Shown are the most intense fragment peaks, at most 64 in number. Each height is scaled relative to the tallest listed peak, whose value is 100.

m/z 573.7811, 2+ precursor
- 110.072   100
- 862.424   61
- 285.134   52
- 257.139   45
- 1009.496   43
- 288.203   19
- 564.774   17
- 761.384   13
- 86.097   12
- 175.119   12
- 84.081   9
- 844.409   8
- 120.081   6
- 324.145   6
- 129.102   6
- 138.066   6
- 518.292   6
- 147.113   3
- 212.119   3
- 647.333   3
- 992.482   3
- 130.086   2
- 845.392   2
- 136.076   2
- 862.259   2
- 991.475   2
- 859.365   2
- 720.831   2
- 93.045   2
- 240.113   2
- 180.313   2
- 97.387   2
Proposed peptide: HFTNETELR, 0.99
Mods: none; Elemental formula: C49H75N15O17; Theoretical neutral mass: 1145.5465 Da; Mass error: +1.0 ppm; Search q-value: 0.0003; Measured neutral mass: 1145.548 Da; Residues whose order the peaks leave open: T6-E7
Assignments: imm. L/I at 86.097 | imm. H at 110.072 | imm. F at 120.081 | y1 at 175.119 | a2 at 257.139 | b2 at 285.134 | y2 at 288.203 | y4 at 518.292 | precursor-H2O^2+ at 564.774 | y5 at 647.333 | y6 at 761.384 | y7-H2O at 844.409 | y7-NH3 at 845.392 | b7 at 859.365 | y7 at 862.424 | y8-H2O at 991.475 | y8 at 1009.496

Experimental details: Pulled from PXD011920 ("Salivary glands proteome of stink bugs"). Comparative proteomics of salivary glands from two phytophagous stink bugs, the invasive brown marmorated stink bug and the native southern green stink bug, to characterise salivary proteins potentially involved in plant-insect interactions. Salivary glands were dissected from mature females of each species and analysed by LC-MS/MS. Experimental condition: material: salivary glands (mature females); extract: soluble protein, trypsin digest. The digest was prepared with trypsin. Recorded on Q Exactive Plus.